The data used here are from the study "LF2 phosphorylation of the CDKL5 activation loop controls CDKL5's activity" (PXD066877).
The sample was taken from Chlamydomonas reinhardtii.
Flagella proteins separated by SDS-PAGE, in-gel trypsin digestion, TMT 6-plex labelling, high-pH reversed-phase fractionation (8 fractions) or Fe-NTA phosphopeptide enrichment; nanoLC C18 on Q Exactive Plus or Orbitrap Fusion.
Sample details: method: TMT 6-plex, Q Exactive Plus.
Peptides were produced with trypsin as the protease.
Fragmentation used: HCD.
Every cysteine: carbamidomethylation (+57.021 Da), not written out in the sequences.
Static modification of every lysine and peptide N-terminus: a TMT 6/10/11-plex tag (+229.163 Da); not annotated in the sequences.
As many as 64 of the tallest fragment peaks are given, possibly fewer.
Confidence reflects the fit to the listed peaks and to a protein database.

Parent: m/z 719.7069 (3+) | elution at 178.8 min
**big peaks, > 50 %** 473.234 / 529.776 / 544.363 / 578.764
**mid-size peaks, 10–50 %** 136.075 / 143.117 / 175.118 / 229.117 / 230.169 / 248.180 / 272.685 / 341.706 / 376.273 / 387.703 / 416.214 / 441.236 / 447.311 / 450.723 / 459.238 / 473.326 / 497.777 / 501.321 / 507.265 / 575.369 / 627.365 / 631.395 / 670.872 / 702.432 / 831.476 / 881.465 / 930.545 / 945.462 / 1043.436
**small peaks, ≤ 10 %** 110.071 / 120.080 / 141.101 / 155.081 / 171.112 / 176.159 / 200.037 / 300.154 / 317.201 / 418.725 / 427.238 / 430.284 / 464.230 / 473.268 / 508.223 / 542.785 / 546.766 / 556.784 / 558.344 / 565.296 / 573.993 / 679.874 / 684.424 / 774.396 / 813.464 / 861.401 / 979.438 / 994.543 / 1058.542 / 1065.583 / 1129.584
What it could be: {"SLAGS[Phospho]M[Oxidation]GNLAVEASPAK": 0.99}
Theoretical neutral mass: 2156.0954 Da
Precursor mass error: +1.6 ppm
Cleavages seen: 12 of 16
Source protein: CTP synthase (CHLRE_09g406050v5, A0A2K3DF88)
Species: Chlamydomonas reinhardtii
Observed mass: 2156.099 Da
Stretches of unproven order: S5-N8, L9-A10
Assigned peaks: y1 (376.273), y2 (447.311), y3 (544.363), y3++ (272.685), y4 (631.395), y5 (702.432), y6 (831.476), y7 (930.545), b1 (317.201), b2 (430.284), b3 (501.321), b4 (558.344), b8 (1043.436), y5-H2O (684.424), y6-H2O (813.464), b5-H3PO4 (627.365), b6-H3PO4 (774.396), b8-H3PO4 (945.462), b8-CH4SO (979.438), b9-H3PO4 (1058.542), b10-H3PO4 (1129.584), a3 (473.326), internal-AV-CO (143.117), internal-AV (171.112), internal-VE (229.117), internal-AVE (300.154), tag ion (230.169)